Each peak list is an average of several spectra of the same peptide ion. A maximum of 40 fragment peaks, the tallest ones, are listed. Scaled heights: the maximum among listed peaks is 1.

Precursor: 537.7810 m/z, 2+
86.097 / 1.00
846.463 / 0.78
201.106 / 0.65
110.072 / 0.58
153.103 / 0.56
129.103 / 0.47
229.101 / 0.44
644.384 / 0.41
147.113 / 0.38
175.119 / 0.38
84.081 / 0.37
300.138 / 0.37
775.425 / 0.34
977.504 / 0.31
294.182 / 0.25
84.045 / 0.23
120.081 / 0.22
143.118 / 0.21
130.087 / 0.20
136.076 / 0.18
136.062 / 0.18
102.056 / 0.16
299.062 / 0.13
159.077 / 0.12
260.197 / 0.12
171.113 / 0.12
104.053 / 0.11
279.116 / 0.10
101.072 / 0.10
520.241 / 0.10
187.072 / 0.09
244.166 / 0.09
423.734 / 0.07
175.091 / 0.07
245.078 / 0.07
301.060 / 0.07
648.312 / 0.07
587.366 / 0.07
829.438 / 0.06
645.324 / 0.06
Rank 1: PMAMGGNKLR
Reliability: very strong
Calculated monoisotopic mass: 1073.5474 Da
Matched intensity: 54%
Taxon: Escherichia coli
Stretches of unproven order: G6-L9
Assigned peaks:
86.097 / 1.00 (imm L/I)
846.463 / 0.78 (y8)
201.106 / 0.65 (a2)
110.072 / 0.58 (unassigned)
153.103 / 0.56 (unassigned)
129.103 / 0.47 (unassigned)
229.101 / 0.44 (b2)
644.384 / 0.41 (y6)
147.113 / 0.38 (unassigned)
175.119 / 0.38 (y1)
84.081 / 0.37 (imm K-NH3)
300.138 / 0.37 (b3)
775.425 / 0.34 (y7)
977.504 / 0.31 (y9)
294.182 / 0.25 (y5++)
84.045 / 0.23 (unassigned)
120.081 / 0.22 (unassigned)
143.118 / 0.21 (unassigned)
130.087 / 0.20 (unassigned)
136.076 / 0.18 (unassigned)
136.062 / 0.18 (unassigned)
102.056 / 0.16 (unassigned)
299.062 / 0.13 (unassigned)
159.077 / 0.12 (unassigned)
260.197 / 0.12 (unassigned)
171.113 / 0.12 (unassigned)
104.053 / 0.11 (imm M)
279.116 / 0.10 (unassigned)
101.072 / 0.10 (unassigned)
520.241 / 0.10 (unassigned)
187.072 / 0.09 (unassigned)
244.166 / 0.09 (unassigned)
423.734 / 0.07 (y8++)
175.091 / 0.07 (unassigned)
245.078 / 0.07 (unassigned)
301.060 / 0.07 (unassigned)
648.312 / 0.07 (unassigned)
587.366 / 0.07 (y5)
829.438 / 0.06 (y8-NH3)
645.324 / 0.06 (unassigned)

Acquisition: The sample comes from Escherichia coli. Acquired with HCD fragmentation.